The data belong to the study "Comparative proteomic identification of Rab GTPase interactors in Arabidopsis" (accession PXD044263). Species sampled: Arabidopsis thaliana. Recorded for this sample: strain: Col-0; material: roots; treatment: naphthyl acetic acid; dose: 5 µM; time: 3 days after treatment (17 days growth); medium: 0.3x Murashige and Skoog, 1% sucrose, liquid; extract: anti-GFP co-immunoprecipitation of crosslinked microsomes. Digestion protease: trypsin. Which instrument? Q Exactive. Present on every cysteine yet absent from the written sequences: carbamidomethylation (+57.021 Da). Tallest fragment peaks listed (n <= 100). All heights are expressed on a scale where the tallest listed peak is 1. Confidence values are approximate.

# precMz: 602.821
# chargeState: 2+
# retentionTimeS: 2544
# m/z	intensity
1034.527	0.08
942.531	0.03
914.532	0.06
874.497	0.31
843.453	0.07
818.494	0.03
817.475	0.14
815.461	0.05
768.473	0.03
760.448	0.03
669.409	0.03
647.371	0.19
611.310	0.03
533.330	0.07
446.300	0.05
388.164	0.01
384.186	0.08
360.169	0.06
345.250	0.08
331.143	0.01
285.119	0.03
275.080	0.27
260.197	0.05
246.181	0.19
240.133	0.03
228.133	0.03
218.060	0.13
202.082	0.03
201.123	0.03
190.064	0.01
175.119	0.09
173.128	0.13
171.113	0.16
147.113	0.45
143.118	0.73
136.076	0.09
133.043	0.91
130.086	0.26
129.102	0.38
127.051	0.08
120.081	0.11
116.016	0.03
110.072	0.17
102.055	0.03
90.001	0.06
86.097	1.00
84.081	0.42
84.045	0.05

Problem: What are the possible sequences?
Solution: GLCGGINSTVVK
How sure: confident, 99%

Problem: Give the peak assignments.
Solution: 147.113: y1, 246.181: y2, 345.250: y3, 446.300: y4, 533.330: y5, 647.371: y6, 760.448: y7, 817.475: y8, 874.497: y9, 1034.527: y10, 171.113: b2, 331.143: b3, 388.164: b4, 129.102: y1-18, 130.086: y1-17, 143.118: a2, 360.169: a4, 173.128: int. TV-28, 190.064: int. CG-28, 201.123: int. TV, 202.082: int. NS, 218.060: int. CG, 228.133: int. IN, 275.080: int. CGG, 84.081: immonium K-17, 86.097: immonium L/I, 133.043: immonium C(cam)

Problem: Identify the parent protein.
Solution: ATP synthase subunit gamma, mitochondrial (ATPC, Q96250), residues 115 to 126 (not unique: other genes encoding it, 2).

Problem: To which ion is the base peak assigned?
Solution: The ion immonium L/I gives the peak at m/z 86.097; it corresponds to the immonium ion of leucine or isoleucine.

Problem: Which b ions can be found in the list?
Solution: b2, b3 and b4.

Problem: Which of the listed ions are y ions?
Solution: y1, y2, y3, y4, y5, y6, y7, y8, y9 and y10.